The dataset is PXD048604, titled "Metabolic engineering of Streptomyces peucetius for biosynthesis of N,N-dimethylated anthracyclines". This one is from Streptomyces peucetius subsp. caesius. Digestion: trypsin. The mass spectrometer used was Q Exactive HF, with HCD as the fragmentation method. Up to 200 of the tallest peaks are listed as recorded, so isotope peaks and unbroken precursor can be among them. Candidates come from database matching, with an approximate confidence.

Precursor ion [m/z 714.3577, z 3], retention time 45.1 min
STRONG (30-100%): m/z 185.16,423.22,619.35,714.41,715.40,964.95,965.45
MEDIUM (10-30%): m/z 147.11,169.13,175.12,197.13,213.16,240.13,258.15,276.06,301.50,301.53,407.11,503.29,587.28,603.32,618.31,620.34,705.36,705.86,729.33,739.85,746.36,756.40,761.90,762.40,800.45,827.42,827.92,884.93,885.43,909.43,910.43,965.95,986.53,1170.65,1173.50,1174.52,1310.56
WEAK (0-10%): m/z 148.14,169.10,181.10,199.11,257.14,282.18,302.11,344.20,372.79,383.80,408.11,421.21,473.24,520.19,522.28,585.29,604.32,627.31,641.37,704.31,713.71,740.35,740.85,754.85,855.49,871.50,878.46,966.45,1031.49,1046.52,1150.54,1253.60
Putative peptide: VIC(+57.02)DMLGVPREDHPVFEK
Confidence: near certain
Alternative assignments: none in contention
Calculated mass: 2140.0445 Da | Mass error: +3.1 ppm | Intensity explained: 47% | Cleavages seen: 11 of 17 | Species: Streptomyces peucetius | Measured neutral mass: 2140.051 Da
Peaks accounted for: 185.16: a2, 965.45: y16++ 13C, 964.95: y16++, 423.22: y3, 619.35: y5, 618.31: y10-H2O++, 276.06: int. C(+57.02)D, 827.42: y14++, 258.15: y2-H2O, 756.40: y6, 147.11: y1, 965.95: y16++ 13C2, 213.16: b2, 705.36: y12++, 197.13: int. VP, 885.43: y15++ 13C, 169.13: int. VP-CO, 827.92: y14++ 13C, 407.11: int. C(+57.02)DM, 884.93: y15++, 762.40: y13++ 13C, 761.90: y13++, 705.86: y12++ 13C, 344.20: int. PVF, 520.19: int. IC(+57.02)DM, 1253.60: b11-NH3, 966.45: y16++ 13C3, 627.31: y10++, 473.24: int. PVFE, 522.28: y4